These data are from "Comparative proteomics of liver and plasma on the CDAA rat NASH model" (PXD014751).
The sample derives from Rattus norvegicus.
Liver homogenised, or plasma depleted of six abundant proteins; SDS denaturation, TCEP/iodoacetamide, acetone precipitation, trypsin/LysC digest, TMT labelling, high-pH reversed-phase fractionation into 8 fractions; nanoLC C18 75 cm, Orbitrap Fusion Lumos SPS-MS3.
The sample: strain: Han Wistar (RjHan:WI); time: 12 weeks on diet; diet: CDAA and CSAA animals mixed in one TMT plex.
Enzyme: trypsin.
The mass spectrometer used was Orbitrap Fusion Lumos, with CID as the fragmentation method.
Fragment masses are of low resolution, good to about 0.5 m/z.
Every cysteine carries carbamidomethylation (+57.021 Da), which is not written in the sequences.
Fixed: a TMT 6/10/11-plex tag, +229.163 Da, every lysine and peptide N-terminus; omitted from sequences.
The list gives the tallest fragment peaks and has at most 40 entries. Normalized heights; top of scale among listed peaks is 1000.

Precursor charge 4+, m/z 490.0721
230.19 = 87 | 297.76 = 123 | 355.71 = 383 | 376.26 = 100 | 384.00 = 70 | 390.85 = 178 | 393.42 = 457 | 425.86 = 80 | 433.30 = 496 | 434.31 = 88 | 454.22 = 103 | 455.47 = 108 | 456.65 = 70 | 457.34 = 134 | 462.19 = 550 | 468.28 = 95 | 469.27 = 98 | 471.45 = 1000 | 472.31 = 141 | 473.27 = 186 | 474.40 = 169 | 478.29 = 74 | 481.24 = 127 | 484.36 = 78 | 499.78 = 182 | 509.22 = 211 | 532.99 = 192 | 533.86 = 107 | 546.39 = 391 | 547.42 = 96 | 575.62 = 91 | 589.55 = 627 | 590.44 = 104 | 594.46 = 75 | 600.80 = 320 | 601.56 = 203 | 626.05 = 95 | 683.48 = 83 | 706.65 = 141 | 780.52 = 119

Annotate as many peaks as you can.
- y1 +K, 376.26
- y2 +G, 433.30
- y3 +L, 546.39
- y4 +H, 683.48
- y5 +P, 780.52
- y5^2, 390.85
- y7^2 +KL, 626.05
- y8^3 +I, 455.47
- b3 +AGV, 457.34
- b4 +H, 594.46
- b4^2, 297.76
- b6^2 +IK, 532.99
- b6^3, 355.71
- b7^2 +L, 589.55
- b7^3, 393.42
- b8^3 +P, 425.86
- b9^2 +H, 706.65
- b9^3, 471.45
- b10^3 +L, 509.22
- y2+i, 434.31
- y3+i, 547.42

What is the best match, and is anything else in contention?
- AGVHIKLPHLGK - 0.99